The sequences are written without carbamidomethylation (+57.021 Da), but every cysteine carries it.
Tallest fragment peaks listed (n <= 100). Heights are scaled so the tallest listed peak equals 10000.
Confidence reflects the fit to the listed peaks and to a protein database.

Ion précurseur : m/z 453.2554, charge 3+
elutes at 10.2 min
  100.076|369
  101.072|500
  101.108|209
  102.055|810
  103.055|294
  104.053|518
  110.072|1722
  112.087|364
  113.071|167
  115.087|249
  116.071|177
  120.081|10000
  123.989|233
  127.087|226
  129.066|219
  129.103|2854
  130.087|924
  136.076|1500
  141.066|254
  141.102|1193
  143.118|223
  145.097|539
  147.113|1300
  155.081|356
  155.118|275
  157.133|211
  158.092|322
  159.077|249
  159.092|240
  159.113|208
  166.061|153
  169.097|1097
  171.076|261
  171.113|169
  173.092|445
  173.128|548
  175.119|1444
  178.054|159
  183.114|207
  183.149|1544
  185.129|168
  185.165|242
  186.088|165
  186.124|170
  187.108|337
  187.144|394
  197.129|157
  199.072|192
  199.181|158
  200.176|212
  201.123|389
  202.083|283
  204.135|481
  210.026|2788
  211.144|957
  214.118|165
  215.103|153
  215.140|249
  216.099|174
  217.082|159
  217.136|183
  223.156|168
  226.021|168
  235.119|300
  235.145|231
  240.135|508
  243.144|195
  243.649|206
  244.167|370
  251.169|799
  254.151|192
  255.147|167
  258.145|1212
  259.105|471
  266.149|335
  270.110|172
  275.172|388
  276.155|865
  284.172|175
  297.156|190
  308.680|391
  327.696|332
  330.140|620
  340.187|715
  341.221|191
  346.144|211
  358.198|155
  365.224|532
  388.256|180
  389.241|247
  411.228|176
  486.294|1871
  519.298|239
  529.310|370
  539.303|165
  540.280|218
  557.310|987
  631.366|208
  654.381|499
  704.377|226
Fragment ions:
147.113  y1
276.155  y2
389.241  y3
486.294  y4
243.649  y4(2+)
654.381  y6
327.696  y6(2+)
557.310  b6
704.377  b7
129.103  y1-H2O
130.087  y1-NH3
258.145  y2-H2O
211.144  b2-NH3
411.228  b4-H2O
235.119  b5-NH3(2+)
539.303  b6-H2O
540.280  b6-NH3
101.108  a1
200.176  a2
529.310  a6
216.099  internal SGA
259.105  internal NSG
266.149  internal PAP
330.140  internal NSGA
340.187  internal PIE
102.055  Imm-E
120.081  Imm-F
Rank 1: KVNSGAFPAPIEK (confident, 99%)
Modified residues: none
Chemical formula: C62H100N16O18
Monoisotopic mass: 1356.7402 Da
Precursor mass error: +3.1 ppm
Peptide ends: one end was not made by the enzyme
Residues whose order the peaks leave open: K1-A6, P8-A9

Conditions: The specimen is from Glycine max. Experimental condition: strain: Williams 82; material: stem; genotype: GmIFS2-YFP transgenic; treatment: Sclerotinia sclerotiorum infection; extract: anti-GFP co-immunoprecipitation. The proteins had been digested by trypsin. The mass spectrometer was Q Exactive.